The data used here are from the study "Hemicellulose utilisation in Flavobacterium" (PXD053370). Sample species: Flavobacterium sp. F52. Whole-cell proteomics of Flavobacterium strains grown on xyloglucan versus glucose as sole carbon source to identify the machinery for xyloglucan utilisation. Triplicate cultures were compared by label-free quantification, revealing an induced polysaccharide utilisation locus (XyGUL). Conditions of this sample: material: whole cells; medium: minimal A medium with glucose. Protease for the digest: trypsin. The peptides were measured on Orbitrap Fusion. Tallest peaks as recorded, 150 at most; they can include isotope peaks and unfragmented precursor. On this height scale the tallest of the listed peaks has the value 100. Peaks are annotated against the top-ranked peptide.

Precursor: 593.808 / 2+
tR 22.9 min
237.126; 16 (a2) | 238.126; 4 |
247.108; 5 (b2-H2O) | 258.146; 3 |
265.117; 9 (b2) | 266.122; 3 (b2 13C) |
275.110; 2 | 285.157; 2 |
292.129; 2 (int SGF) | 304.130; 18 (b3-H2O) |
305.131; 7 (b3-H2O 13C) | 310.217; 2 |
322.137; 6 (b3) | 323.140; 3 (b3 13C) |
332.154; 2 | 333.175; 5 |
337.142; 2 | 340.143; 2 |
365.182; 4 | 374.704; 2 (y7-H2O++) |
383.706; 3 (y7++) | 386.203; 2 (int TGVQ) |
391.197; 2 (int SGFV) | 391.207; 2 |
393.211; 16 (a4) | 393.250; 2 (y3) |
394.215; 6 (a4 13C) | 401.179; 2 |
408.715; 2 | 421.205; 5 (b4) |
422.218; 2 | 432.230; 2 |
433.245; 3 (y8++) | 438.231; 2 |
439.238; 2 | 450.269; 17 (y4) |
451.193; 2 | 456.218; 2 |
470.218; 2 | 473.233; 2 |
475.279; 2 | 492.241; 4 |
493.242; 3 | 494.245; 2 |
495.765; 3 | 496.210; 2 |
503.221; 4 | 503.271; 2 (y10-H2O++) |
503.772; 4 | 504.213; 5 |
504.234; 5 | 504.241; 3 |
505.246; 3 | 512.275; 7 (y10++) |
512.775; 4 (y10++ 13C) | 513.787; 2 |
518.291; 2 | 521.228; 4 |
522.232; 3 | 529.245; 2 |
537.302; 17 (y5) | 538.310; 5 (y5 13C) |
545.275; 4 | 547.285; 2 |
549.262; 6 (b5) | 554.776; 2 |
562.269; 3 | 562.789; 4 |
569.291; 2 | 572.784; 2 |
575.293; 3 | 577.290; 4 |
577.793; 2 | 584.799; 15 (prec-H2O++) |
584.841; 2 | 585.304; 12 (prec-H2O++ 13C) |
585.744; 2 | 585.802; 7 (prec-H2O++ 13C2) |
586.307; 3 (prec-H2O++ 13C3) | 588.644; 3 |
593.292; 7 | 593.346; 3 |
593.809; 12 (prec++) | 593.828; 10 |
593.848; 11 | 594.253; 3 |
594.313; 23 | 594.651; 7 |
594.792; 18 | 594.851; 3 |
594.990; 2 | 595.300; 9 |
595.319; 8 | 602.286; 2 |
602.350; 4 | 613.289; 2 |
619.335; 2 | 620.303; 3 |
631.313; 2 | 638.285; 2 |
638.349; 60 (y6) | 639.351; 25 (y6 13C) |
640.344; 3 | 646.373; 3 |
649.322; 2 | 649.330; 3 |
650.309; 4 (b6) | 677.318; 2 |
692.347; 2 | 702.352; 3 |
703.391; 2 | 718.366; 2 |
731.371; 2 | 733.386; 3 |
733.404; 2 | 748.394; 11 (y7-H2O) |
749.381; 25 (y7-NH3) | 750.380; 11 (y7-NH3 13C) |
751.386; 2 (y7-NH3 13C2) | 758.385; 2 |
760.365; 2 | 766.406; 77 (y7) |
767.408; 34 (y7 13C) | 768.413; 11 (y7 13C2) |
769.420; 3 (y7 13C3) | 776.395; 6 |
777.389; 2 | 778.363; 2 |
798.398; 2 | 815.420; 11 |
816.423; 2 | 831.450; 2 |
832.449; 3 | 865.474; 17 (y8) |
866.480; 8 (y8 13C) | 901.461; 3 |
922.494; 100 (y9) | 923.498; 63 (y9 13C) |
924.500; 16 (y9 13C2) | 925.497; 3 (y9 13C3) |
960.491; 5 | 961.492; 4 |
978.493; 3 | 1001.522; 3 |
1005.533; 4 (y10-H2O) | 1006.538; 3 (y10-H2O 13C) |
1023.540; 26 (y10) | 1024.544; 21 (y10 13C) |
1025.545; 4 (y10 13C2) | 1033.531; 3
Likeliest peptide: YTGVQTSGFVK
ID confidence: 0.99
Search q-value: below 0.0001
Precursor neutral mass: 1185.601 Da
Order not shown by the fragments: F9-K11